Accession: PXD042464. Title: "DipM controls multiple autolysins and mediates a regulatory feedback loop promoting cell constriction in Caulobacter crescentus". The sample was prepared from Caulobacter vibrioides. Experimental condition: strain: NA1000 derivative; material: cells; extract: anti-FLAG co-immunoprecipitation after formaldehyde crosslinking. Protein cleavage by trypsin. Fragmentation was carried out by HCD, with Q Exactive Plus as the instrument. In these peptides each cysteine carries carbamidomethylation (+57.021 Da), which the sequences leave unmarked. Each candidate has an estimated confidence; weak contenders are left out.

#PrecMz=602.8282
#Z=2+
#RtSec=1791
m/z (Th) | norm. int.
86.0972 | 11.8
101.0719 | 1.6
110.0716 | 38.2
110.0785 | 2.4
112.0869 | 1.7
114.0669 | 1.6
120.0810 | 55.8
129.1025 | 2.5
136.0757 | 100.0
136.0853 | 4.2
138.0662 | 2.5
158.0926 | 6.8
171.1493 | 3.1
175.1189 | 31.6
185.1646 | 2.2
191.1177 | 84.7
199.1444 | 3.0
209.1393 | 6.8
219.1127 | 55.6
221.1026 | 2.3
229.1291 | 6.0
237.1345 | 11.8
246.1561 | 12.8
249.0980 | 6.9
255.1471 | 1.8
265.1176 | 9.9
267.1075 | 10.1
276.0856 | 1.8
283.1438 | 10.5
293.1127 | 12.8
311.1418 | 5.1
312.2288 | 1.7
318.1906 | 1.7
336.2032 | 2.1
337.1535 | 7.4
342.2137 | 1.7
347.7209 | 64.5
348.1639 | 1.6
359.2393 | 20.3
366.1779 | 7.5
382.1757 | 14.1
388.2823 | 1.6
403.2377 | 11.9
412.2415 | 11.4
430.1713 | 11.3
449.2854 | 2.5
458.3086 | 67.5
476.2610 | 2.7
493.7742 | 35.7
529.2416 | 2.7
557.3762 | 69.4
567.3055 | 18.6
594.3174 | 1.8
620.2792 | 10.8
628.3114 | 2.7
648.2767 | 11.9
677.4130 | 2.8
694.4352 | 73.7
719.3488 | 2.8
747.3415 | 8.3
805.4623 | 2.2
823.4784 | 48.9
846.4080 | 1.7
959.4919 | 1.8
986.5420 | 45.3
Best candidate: AFYEHVVIAR, confident, 99%
Modified residues: none
Chemical formula: C57H85N15O14
Precursor error: +1.5 ppm
Bonds covered: 9 of 9
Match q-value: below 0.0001
Protein match: Small ribosomal subunit protein bS6 (rpsF, B8GVN6)
Measured neutral mass: 1203.642 Da
Residues the ladder does not order: none
Fragment ions: imm Y 136.0757, a2 191.1177, y6 694.4352, y5 557.3762, y4 458.3086, y6++ 347.7209, imm F 120.0810, b2 219.1127, y7 823.4784, y8 986.5420, imm H 110.0716, y8++ 493.7742, y1 175.1189, y3 359.2393, y9++ 567.3055, b3 382.1757, y2 246.1561, int(YE) 293.1127, y7-H2O++ 403.2377, b5 648.2767, int(HV) 237.1345, imm L/I 86.0972, y7++ 412.2415, int(YEH) 430.1713, a5 620.2792, int(EH) 267.1075, int(YE-CO) 265.1176, b6 747.3415, int(EHV) 366.1779, int(EH-H2O) 249.0980, int(HV-CO) 209.1393, y1-NH3 158.0926, y2-NH3 229.1291, int(VV-CO) 171.1493, int(VV) 199.1444, y6-NH3 677.4130, a6 719.3488, int(YEHV) 529.2416, int(HVVI) 449.2854, y7-H2O 805.4623, int(HVV) 336.2032, parent-NH3++ 594.3174, b8 959.4919, b7 846.4080, imm R-NH3 112.0869, int(VVI) 312.2288, y3-NH3 342.2137, int(EHV-H2O) 348.1639